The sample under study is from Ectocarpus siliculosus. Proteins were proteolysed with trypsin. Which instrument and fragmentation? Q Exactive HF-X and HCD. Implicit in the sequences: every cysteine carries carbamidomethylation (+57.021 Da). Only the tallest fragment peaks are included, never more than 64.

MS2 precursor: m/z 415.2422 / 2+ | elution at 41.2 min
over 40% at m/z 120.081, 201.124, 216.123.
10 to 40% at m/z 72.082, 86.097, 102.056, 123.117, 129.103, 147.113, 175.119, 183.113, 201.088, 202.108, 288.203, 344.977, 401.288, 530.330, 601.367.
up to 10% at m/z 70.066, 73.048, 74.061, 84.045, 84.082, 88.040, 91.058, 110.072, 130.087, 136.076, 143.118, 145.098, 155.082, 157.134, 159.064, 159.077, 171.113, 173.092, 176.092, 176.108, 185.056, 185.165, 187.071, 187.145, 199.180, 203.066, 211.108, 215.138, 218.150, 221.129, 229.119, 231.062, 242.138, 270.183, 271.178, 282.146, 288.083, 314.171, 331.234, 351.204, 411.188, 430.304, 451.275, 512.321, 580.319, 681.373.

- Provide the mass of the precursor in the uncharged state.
  From (m/z − 1.00728) × 2 we get 828.470 Da.

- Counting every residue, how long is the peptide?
  Residues: 7.

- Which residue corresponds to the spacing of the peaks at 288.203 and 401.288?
  The gap comes to 113.085. The residue that fits is leucine or isoleucine (L/I), residue mass 113.084.

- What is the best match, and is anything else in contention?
  EVAELIR (confidence 0.99)

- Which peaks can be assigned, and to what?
  y1 175.119, y2 288.203, y3 401.288, y4 530.330, y5 601.367, b2 229.119, y2-NH3 271.178, y4-H2O 512.321, b2-H2O 211.108, b3-H2O 282.146, b4-H2O 411.188, a1 102.056, a2 201.124, AEL internal 314.171, immonium V 72.082, immonium E-H2O 84.045, immonium L/I 86.097

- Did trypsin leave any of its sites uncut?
  None present.